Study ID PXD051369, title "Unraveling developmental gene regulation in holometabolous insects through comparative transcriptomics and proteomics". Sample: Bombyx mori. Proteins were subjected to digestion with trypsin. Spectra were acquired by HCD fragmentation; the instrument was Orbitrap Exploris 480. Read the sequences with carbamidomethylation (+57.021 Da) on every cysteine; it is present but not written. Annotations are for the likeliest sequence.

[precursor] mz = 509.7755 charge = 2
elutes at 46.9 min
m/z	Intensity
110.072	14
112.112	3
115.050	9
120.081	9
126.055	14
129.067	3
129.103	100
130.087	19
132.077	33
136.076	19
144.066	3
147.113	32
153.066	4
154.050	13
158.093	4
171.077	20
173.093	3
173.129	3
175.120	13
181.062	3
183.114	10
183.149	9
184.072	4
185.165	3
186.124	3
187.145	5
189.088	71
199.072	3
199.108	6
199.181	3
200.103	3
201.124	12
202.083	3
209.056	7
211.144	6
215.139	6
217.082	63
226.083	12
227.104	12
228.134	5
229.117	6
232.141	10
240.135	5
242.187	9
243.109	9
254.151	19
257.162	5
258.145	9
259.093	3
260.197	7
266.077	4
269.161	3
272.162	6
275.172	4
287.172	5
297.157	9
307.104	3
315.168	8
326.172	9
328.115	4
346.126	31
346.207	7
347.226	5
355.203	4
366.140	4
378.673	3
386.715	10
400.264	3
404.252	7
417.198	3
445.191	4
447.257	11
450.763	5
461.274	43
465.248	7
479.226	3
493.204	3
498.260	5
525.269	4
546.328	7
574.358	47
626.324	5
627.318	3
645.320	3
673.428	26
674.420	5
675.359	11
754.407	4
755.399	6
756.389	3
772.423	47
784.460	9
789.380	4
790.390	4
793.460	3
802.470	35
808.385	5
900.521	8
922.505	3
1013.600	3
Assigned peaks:
| m/z | ion |
|---|---|
| 147.113 | y1 +K |
| 260.197 | y2 +I |
| 347.226 | y3 +S |
| 404.252 | y4 +G |
| 461.274 | y5 +G |
| 574.358 | y6 +I |
| 673.428 | y7 +V |
| 802.470 | y8 +E |
| 217.082 | b2 +SE |
| 346.126 | b3 +E |
| 445.191 | b4 +V |
| 129.103 | y1-H2O |
| 130.087 | y1-NH3 |
| 242.187 | y2-H2O |
| 784.460 | y8-H2O |
| 199.072 | b2-H2O |
| 328.115 | b3-H2O |
| 189.088 | a2 |
| 417.198 | a4 |
| 184.072 | internal GGS-H2O |
| 202.083 | internal GGS |
| 228.134 | internal IGG |
| 240.135 | internal GSI-H2O |
| 258.145 | internal GSI |
| 315.168 | internal IGGS |
Proposed peptides:
* SEEVIGGSIK (confident)
Modifications: none | From protein: E2 ubiquitin-conjugating enzyme (BmubcD4, Q8T0Z6) | Species: Bombyx mori | Observed mass: 1017.536 Da | Residues the ladder does not order: S1-E2
Likely co-fragmented peptide: NQGTLLKPEVTAQK [z=3] - b2 243.109, y2 275.172, y3 346.207, y4 447.257, y5 546.328, y7 772.423, y8 900.521, y9 1013.600